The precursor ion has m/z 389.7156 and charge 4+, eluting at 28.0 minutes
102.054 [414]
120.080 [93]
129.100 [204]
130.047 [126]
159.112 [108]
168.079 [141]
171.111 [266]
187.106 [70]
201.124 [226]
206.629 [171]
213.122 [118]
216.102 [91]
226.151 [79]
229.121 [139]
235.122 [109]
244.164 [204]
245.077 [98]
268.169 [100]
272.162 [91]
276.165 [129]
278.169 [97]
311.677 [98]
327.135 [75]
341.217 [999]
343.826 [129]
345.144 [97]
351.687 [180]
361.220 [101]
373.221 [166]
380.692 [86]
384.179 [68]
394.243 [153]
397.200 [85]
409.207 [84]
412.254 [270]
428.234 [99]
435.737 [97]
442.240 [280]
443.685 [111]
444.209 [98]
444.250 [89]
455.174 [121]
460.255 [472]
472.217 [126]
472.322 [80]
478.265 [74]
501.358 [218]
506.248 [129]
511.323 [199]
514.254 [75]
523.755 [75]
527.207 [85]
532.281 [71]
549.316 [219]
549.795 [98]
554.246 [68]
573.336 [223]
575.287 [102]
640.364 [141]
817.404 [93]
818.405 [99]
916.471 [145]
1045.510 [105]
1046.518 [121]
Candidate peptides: {"KPFSIEDVEVAPPK": "firm, 99%"}
Mods: none; Formula: C72H114N16O22; Monoisotopic mass: 1554.8294 Da; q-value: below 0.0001; Protein match: All-trans-retinol dehydrogenase [NAD(+)] ADH1B (ADH1B, P00325); Organism: Homo sapiens; Order taken from the database: K1-P2, P13-K14
Assigned peaks: 244.164 y2; 341.217 y3; 171.111 y3++; 412.254 y4; 206.629 y4++; 511.323 y5; 640.364 y6; 226.151 b2; 373.221 b3; 460.255 b4; 573.336 b5; 351.687 b6++; 817.404 b7; 409.207 b7++; 916.471 b8; 1045.510 b9; 129.100 y1-H2O; 394.243 y4-H2O; 311.677 y6-H2O++; 361.220 y7-H2O++; 442.240 b4-H2O; 278.169 b5-H2O++; 514.254 b9-H2O++; 245.077 int ED; 102.054 immonium E; 120.080 immonium F; 1046.518 b9 isotope

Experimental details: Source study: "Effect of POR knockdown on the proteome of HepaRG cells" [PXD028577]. Sampled organism(s): Homo sapiens. Conditions of this sample: strain: HepaRG; material: differentiated HepaRG cells; genotype: vector control. Digestion was done with trypsin. Spectra from 6550 iFunnel Q-TOF LC/MS.